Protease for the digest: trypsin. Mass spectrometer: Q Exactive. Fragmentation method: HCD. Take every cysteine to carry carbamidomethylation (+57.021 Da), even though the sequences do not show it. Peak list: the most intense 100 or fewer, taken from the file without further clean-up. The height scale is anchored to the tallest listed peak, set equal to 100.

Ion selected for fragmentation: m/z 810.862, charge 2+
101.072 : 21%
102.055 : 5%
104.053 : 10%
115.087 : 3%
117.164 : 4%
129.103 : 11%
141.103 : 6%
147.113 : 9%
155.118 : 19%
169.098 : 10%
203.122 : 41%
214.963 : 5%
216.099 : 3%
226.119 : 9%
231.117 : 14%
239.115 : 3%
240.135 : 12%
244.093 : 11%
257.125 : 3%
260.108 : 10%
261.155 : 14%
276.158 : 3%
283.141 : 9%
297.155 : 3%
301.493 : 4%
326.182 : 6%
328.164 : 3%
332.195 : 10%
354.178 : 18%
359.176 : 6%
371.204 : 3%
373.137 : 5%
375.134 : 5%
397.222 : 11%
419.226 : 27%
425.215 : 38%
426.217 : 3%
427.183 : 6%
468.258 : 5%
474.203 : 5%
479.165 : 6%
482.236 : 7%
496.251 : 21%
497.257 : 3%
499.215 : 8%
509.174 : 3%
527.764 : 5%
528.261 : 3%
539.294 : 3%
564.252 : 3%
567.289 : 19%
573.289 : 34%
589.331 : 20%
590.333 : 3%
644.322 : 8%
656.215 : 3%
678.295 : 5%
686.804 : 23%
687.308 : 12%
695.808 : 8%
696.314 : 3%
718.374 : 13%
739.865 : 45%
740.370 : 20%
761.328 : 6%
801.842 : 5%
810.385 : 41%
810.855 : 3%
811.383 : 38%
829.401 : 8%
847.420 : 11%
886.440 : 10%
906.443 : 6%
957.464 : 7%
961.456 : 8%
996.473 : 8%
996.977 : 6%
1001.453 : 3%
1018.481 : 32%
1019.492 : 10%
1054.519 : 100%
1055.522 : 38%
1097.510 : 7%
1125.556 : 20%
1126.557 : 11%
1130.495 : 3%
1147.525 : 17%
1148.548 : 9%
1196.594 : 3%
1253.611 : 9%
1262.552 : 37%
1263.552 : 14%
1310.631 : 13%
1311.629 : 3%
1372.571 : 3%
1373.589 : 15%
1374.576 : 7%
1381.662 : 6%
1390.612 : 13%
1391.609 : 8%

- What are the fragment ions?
  147.113 (y(1)) | 261.155 (y(2)) | 332.195 (y(3)) | 419.226 (y(4)) | 589.331 (y(6)) | 718.374 (y(7)) | 847.420 (y(8)) | 961.456 (y(9)) | 1018.481 (y(10)) | 1147.525 (y(11)) | 1262.552 (y(12)) | 1390.612 (y(13)) | 695.808 (y(13)++) | 761.328 (y(14)++) | 231.117 (b(2)) | 359.176 (b(3)) | 474.203 (b(4)) | 129.103 (y(1)-H2O) | 829.401 (y(8)-H2O) | 1001.453 (y(10)-NH3) | 1130.495 (y(11)-NH3) | 1373.589 (y(13)-NH3) | 686.804 (y(13)-H2O++) | 203.122 (a(2)) | 373.137 (internal QDE) | 375.134 (internal MQD) | 101.072 (imm(Q)) | 102.055 (imm(E)) | 104.053 (imm(M)) | 590.333 (y(6) isotope) | 687.308 (y(13)-H2O++ isotope) | 696.314 (y(13)++ isotope) | 1019.492 (y(10) isotope) | 1263.552 (y(12) isotope) | 1391.609 (y(13) isotope)

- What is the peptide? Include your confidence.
  VMQDEGNEEGLSANK [99%]

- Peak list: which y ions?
  y1, y2, y3, y4, y6, y7, y8, y9, y10, y11, y12, y13 and y14.

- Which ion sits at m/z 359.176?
  The peak at m/z 359.176 is b(3): the first 3 residues (VMQ), charge 1+.